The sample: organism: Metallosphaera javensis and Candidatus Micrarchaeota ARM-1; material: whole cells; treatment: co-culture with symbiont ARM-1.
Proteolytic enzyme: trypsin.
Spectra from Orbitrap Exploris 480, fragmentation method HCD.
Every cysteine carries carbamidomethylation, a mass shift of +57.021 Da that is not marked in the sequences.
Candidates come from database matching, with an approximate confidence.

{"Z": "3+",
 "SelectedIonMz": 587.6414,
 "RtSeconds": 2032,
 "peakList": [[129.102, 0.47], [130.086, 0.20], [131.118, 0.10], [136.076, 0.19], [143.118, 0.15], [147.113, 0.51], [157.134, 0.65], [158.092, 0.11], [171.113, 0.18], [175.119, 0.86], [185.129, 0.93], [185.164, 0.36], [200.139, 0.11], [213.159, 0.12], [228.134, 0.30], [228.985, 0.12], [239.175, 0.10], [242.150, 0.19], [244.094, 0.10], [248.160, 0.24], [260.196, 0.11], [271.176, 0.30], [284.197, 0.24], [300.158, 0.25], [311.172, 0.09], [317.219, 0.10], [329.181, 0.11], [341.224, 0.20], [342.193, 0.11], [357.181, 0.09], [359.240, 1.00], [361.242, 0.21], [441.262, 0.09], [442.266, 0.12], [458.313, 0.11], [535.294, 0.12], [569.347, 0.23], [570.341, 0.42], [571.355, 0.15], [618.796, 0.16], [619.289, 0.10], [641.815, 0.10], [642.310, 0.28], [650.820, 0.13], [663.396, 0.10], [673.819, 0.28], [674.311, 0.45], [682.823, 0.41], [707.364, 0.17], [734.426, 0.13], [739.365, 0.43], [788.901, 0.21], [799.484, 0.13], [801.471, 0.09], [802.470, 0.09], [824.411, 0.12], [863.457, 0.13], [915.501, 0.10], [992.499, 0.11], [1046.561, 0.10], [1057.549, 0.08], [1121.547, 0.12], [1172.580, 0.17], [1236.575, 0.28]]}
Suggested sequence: LAVIQDEEEAKAM(ox)GIK
Match confidence: confident
Elemental formula: C75H129N19O27S | Precursor error: -0.1 ppm | Matched intensity: 50% | Backbone bonds with an ion: 14 of 15 | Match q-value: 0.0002 | Measured neutral mass: 1759.902 Da
Identified fragments:
- 147.113: y1
- 260.196: y2
- 317.219: y3
- 535.294: y5
- 663.396: y6
- 734.426: y7
- 863.457: y8
- 992.499: y9
- 1121.547: y10
- 1236.575: y11
- 618.796: y11++
- 682.823: y12++
- 739.365: y13++
- 788.901: y14++
- 824.411: y15++
- 185.129: b2
- 284.197: b3
- 129.102: y1-H2O
- 130.086: y1-NH3
- 1057.549: y10-CH4SO
- 1172.580: y11-CH4SO
- 650.820: y12-CH4SO++
- 673.819: y12-H2O++
- 674.311: y12-NH3++
- 707.364: y13-CH4SO++
- 157.134: a2
- 271.176: AKA internal
- 311.172: EAK-H2O internal
- 329.181: EAK internal